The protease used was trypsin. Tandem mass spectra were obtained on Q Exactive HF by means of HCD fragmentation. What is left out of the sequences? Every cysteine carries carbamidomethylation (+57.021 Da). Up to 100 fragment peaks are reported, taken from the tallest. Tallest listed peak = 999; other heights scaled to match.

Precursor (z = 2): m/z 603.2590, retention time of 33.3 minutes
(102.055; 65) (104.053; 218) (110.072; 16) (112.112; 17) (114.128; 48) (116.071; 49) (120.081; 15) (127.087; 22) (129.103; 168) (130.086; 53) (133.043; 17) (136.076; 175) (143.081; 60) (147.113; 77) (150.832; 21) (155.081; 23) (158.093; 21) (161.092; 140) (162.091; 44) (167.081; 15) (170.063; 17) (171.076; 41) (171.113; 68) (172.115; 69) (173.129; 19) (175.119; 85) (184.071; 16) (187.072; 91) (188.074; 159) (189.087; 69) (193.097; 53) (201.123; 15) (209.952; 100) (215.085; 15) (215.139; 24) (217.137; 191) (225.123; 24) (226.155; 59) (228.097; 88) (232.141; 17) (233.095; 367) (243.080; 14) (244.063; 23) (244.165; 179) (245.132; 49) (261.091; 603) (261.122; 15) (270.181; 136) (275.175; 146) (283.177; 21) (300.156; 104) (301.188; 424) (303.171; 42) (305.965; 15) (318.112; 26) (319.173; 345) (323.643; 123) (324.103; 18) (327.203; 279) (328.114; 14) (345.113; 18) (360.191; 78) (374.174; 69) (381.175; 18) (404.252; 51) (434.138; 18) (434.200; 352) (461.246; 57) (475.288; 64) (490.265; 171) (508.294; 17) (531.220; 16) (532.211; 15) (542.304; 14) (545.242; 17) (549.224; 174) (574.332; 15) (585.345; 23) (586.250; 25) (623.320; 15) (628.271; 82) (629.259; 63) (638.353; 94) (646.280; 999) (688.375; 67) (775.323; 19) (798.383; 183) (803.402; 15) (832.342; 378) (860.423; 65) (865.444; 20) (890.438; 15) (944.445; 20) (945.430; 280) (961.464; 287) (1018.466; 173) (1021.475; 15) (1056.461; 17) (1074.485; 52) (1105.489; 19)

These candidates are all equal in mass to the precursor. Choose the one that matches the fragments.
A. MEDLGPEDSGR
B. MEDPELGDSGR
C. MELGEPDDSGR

C
Matched b and y ions: 7 for A, 7 for B and 13 for C.

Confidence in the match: almost certain, 99%
Annotated peaks: 175.119 y1; 232.141 y2; 319.173 y3; 434.200 y4; 549.224 y5; 646.280 y6; 323.643 y6^2; 775.323 y7; 832.342 y8; 945.430 y9; 1074.485 y10; 261.091 b2; 374.174 b3; 158.093 y1-NH3; 531.220 y5-H2O; 628.271 y6-H2O; 629.259 y6-NH3; 1056.461 y10-H2O; 243.080 b2-H2O; 233.095 a2; 171.113 internal LG; 187.072 internal GE; 300.156 internal ELG; 328.114 internal PDD; 102.055 imm. E; 104.053 imm. M